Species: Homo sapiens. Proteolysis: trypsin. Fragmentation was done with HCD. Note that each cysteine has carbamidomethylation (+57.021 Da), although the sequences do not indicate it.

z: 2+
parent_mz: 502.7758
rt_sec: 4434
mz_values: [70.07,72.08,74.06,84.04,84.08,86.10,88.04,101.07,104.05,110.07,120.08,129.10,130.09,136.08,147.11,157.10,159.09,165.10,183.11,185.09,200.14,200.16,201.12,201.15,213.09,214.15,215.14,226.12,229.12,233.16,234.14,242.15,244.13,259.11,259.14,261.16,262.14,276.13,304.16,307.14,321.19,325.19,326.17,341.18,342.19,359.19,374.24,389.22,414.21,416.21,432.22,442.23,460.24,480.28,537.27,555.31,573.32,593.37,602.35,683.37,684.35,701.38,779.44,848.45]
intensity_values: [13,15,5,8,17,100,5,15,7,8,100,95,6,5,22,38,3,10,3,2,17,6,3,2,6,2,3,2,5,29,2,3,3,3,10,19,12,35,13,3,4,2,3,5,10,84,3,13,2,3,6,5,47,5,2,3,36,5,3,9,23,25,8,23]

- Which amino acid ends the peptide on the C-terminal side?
  That is lysine (K).

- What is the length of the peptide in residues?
  Peptide length = 8 residues.

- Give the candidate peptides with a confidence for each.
  (+43.01)-LFQITPDK
Match probability: 99%

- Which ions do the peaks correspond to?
  86.10 -> immonium L/I, 120.08 -> immonium F, 129.10 -> a1, 359.19 -> y3, 460.24 -> y4, 157.10 -> b1, 573.32 -> y5, 276.13 -> FQ internal, 701.38 -> y6, 684.35 -> y6-NH3, 848.45 -> y7, 147.11 -> y1, 84.08 -> immonium K-NH3, 101.07 -> immonium Q, 304.16 -> b2, 70.07 -> immonium P, 389.22 -> FQI internal, 262.14 -> y2, 342.19 -> y6-H2O²⁺, 683.37 -> y6-H2O, 84.04 -> immonium Q-NH3, 130.09 -> y1-NH3, 213.09 -> PD internal, 432.22 -> b3, 341.18 -> y3-H2O, 442.23 -> y4-H2O, 88.04 -> immonium D, 74.06 -> immonium T, 555.31 -> y5-H2O, 416.21 -> y7-NH3²⁺, 215.14 -> IT internal, 242.15 -> QI internal, 244.13 -> y2-H2O, 214.15 -> QI-CO internal, 185.09 -> PD-CO internal, 414.21 -> b3-H2O